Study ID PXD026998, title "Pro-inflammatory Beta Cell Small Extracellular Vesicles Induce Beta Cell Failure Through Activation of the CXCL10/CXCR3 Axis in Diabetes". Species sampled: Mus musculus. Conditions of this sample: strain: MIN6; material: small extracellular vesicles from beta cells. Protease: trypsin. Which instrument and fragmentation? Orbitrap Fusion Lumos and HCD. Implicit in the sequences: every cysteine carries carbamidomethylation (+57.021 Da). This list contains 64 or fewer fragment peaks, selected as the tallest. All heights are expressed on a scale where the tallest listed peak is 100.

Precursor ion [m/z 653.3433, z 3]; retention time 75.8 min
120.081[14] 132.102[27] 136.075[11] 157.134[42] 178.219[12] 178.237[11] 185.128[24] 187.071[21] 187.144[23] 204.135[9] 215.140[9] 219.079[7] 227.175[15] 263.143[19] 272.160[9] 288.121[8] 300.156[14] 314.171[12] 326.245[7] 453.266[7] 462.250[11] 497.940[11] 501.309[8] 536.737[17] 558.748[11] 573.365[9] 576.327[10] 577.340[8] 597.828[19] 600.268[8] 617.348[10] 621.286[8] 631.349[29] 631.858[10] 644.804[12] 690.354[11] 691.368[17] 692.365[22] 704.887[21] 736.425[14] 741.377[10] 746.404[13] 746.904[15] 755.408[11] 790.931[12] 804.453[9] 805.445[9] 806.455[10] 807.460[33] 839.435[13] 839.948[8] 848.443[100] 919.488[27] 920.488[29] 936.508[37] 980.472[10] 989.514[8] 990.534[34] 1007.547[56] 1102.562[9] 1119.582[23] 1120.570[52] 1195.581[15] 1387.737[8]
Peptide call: TIGTKPVAHIDQFTADML
ID confidence: almost certain, 99%
Precursor mass error: +5.2 ppm
Cleavages seen: 10 of 17
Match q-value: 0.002
Protein's organism: Mus musculus
Measured neutral mass: 1957.008 Da
Peptide ends: one end was not made by the enzyme
Assignments: {"132.102": "y1", "263.143": "y2", "215.140": "b2", "272.160": "b3", "501.309": "b5", "453.266": "b9++", "631.349": "b12++", "704.887": "b13++", "755.408": "b14++", "790.931": "b15++", "848.443": "b16++", "746.404": "b14-H2O++", "746.904": "b14-NH3++", "839.435": "b16-H2O++", "187.144": "a2", "288.121": "internal TAD", "120.081": "imm F"}